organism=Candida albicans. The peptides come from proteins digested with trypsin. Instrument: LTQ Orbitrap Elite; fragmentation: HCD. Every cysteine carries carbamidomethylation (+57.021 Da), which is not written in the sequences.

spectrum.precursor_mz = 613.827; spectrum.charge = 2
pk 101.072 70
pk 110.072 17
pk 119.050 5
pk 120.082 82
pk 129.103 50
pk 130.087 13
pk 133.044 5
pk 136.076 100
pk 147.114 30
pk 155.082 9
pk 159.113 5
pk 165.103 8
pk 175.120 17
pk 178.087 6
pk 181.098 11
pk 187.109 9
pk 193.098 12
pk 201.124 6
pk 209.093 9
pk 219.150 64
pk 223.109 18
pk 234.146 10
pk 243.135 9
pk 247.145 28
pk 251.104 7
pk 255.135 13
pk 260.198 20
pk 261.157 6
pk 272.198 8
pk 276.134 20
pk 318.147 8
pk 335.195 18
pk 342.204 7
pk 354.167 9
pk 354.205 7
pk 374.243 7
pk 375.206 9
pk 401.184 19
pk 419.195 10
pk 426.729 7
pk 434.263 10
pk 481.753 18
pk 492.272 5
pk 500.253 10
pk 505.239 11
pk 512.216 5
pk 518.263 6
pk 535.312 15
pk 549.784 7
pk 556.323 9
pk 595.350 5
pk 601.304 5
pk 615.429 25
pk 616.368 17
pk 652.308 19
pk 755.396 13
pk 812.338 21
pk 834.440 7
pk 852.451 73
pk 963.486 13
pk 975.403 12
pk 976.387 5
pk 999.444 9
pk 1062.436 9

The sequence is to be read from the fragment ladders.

Converting the precursor at m/z 613.827 (2+) to neutral mass gives 1225.639 Da.

y series (read from the C-terminus; start 19.018, water plus a proton):
y1 147.114: +128.096 = K
y2 234.146: +87.032 = S
y3 335.195: +101.049 = T
y4 434.263: +99.068 = V
y5 535.312: +101.049 = T
y7 755.396: +220.084 = maybe G + Y; order not shown
y8 852.451: +97.055 = P
From the last y ion up to MH+: 374.20 = a gap that this step does not resolve

For the b series, read from the N-terminus and start from a proton (1.007):
b2 247.145: +246.138 = maybe F + V; order not shown
b3 375.206: +128.061 = Q

Together the steps give [246.138 Da]QP[220.084 Da]TVTSK, with each open stretch written as its mass.

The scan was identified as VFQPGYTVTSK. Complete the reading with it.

246.138 Da is VF, whose residues add up to 246.137.
220.084 Da is GY, whose residues add up to 220.085.
Total: 1225.634 Da calculated, 1225.639 Da from the precursor.

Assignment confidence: 99%
Ions assigned:
m/z 136.076: Y immonium
m/z 120.082: F immonium
m/z 852.451: y8
m/z 101.072: Q immonium
m/z 219.150: a2
m/z 129.103: y1-18
m/z 147.114: y1
m/z 247.145: b2
m/z 276.134: int. FQ
m/z 335.195: y3
m/z 481.753: y9-18^2
m/z 535.312: y5
m/z 130.087: y1-17
m/z 755.396: y7
m/z 963.486: y9-17
m/z 419.195: int. PGYT
m/z 434.263: y4
m/z 234.146: y2
m/z 375.206: b3
m/z 155.082: int. PG
m/z 318.147: int. PGY
m/z 426.729: y8^2
m/z 834.440: y8-18
m/z 518.263: int. PGYTV
m/z 201.124: int. TV
Looks chimeric with: YSYCFSNER/2 at m/z 613.25, with y1 175.120, b2 251.104, y4 505.239, y5 652.308, y6 812.338, y7 975.403, y8 1062.436